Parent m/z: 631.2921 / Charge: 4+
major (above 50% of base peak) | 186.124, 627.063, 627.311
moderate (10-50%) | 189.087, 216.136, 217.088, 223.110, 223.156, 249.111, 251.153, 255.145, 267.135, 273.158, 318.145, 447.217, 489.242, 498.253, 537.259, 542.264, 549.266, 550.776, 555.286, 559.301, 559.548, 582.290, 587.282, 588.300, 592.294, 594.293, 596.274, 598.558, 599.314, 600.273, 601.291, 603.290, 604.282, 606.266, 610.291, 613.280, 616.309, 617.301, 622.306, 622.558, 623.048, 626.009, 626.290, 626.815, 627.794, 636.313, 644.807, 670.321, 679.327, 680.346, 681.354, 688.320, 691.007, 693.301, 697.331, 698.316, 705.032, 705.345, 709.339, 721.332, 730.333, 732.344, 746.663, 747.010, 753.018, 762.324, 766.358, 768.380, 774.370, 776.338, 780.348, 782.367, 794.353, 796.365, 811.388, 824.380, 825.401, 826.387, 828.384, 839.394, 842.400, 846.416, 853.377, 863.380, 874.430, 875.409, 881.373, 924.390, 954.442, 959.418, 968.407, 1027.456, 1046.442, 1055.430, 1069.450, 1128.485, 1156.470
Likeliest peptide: GKSSSYSKQFTSSTSYNRGDSTF
Probability: 0.99
Runners-up: none found
Backbone bonds with an ion: 15 of 22; Observed mass: 2521.139 Da
Fragment ions: b2 at 186.124 | b3-H2O at 255.145 | y2 at 267.135 | b3 at 273.158 | b5 at 447.217 | b10-NH3 2+ at 542.264 | b10 2+ at 550.776 | a6 at 582.290 | b6-H2O at 592.294 | b11 2+ at 601.291 | b6 at 610.291 | b12-NH3 2+ at 636.313 | b12 2+ at 644.807 | b7-H2O at 679.327 | b13 2+ at 688.320 | b7 at 697.331 | b14-NH3 2+ at 730.333 | y14-H2O 2+ at 776.338 | b15 2+ at 782.367 | y7 at 796.365 | b8 at 825.401 | y8 at 959.418 | b19 2+ at 1027.456 | y9 at 1046.442 | b21 2+ at 1128.485

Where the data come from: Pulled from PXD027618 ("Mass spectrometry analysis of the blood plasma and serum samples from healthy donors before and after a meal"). Sample source (organism): Homo sapiens. Healthy donors gave serum before a meal and 3, 5, 7 and 9 h after a meal to follow how microbiota-derived (non-human) peptides in the bloodstream change over time after food intake. Serum peptidomes were searched against a combined human and human-microbiota protein database. The sample: material: blood serum; clinical group: healthy; extract: endogenous peptides (below 10 kDa ultrafiltrate, C18 desalted). No digest: the peptides were measured without adding a protease. Spectrometer: Q Exactive HF.